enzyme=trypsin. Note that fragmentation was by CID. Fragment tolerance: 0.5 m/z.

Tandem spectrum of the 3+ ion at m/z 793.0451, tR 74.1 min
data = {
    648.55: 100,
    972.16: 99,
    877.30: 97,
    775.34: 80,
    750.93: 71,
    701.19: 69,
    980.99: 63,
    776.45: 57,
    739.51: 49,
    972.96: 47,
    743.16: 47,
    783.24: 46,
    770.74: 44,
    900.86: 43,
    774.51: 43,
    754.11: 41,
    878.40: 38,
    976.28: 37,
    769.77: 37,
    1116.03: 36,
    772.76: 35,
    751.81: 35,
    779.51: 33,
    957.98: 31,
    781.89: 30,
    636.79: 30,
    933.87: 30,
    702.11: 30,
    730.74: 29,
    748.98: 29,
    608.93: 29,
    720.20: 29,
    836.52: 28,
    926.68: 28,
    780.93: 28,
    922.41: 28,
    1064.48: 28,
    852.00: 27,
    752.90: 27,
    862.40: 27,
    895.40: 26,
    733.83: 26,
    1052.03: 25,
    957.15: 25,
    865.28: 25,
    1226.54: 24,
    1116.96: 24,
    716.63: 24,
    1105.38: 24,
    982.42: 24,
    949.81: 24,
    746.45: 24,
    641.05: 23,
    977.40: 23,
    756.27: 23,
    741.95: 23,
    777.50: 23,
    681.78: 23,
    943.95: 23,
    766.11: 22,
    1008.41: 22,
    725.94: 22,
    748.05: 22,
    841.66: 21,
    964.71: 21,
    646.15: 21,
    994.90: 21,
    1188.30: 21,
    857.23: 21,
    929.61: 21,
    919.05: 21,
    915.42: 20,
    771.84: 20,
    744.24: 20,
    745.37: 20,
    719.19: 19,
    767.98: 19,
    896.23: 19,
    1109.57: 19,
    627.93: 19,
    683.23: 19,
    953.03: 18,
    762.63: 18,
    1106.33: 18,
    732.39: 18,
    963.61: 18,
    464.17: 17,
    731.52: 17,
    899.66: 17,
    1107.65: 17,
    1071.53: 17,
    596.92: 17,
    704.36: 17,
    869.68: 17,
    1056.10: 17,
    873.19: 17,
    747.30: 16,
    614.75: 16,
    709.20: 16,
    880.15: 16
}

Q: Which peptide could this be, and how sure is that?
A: AYWQVHMDQLEVGNELTLCK
ID confidence: 0.99
Other contenders: none in contention

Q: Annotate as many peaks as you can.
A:
- y8, 877.30
- b12^2, 750.93
- b11^2, 701.19
- b15^2, 900.86
- y8 isotope, 878.40
- y9, 976.28
- b19^2, 1116.03
- b13^2, 779.51
- b10^2, 636.79
- b14^2, 836.52
- b18^2, 1064.48
- y15^2, 865.28
- y10, 1105.38
- y9 isotope, 977.40
- y10 isotope, 1106.33
- y4, 464.17

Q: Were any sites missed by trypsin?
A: Missed sites: 0.